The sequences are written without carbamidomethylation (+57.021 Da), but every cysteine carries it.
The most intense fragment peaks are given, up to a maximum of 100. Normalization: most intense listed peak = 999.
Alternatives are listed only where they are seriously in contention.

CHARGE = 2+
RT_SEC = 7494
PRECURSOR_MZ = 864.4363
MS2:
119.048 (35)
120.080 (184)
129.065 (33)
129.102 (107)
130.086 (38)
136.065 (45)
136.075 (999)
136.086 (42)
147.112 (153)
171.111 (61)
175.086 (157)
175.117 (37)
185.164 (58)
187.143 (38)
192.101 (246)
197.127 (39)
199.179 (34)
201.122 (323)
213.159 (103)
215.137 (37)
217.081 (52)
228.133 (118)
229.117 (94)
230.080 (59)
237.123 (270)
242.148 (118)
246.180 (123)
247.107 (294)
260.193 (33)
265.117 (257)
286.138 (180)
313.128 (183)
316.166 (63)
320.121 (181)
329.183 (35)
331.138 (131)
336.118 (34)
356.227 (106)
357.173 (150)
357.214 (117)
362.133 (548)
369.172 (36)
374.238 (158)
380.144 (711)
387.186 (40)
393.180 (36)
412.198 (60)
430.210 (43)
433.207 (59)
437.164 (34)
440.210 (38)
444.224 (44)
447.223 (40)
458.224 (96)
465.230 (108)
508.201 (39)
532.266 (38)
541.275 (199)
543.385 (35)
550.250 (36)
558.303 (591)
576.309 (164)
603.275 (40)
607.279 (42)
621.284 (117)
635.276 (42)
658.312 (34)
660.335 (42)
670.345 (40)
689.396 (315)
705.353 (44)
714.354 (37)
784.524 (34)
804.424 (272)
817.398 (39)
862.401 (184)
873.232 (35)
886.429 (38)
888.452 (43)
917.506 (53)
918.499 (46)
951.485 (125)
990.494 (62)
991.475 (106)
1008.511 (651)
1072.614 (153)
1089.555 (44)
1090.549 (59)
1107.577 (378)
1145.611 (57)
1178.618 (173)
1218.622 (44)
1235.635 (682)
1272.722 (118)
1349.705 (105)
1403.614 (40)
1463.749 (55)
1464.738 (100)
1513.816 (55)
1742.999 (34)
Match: YTDIGAVGFDLW[+15.9949]QVK
Confidence: 90%
Elemental formula: C81H118N18O24
Error: +0.8 ppm
Intensity explained: 74%
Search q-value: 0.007
Protein match: Calreticulin (MEDL_18512, A0A8S3R7D4)
Residues: 308-322
Protein's organism: Mytilus edulis
Order not shown by the fragments: Y1-T2
Annotation: 120.080 is immonium F, 129.065 is int. GA, 129.102 is y(1)-H2O, 130.086 is y(1)-NH3, 136.075 is immonium Y, 147.112 is y(1), 171.111 is int. IG, 201.122 is int. DI-CO, 217.081 is int. TD, 228.133 is int. QV, 229.117 is int. DI, 237.123 is a(2), 242.148 is int. IGA, 246.180 is y(2), 247.107 is b(2)-H2O, 265.117 is b(2), 286.138 is int. DIG, 316.166 is int. LW[+15.9949], 320.121 is int. GFD, 331.138 is int. W[+15.9949]Q, 356.227 is y(3)-H2O, 357.173 is int. DIGA, 357.214 is y(3)-NH3, 362.133 is b(3)-H2O, 374.238 is y(3), 380.144 is b(3), 387.186 is int. TDIG, 430.210 is int. W[+15.9949]QV, 433.207 is int. GFDL, 444.224 is int. LW[+15.9949]Q, 550.250 is b(5), 558.303 is y(4)-H2O, 576.309 is y(4), 603.275 is b(6)-H2O, 621.284 is b(6), 689.396 is y(5), 804.424 is y(6), 951.485 is y(7), 990.494 is y(8)-H2O, 991.475 is y(8)-NH3, 1008.511 is y(8), 1089.555 is y(9)-H2O, 1090.549 is y(9)-NH3, 1107.577 is y(9), 1178.618 is y(10), 1218.622 is y(11)-NH3, 1235.635 is y(11), 1463.749 is y(13)

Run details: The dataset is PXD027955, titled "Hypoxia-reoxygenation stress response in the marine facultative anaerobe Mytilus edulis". The sample analysed here came from Mytilus edulis. Experimental condition: material: digestive gland mitochondria; extract: phosphoprotein enrichment; treatment: hypoxia-reoxygenation (10 min anoxia, 15 min reoxygenation). Protease used: trypsin. Instrument for these spectra: Q Exactive.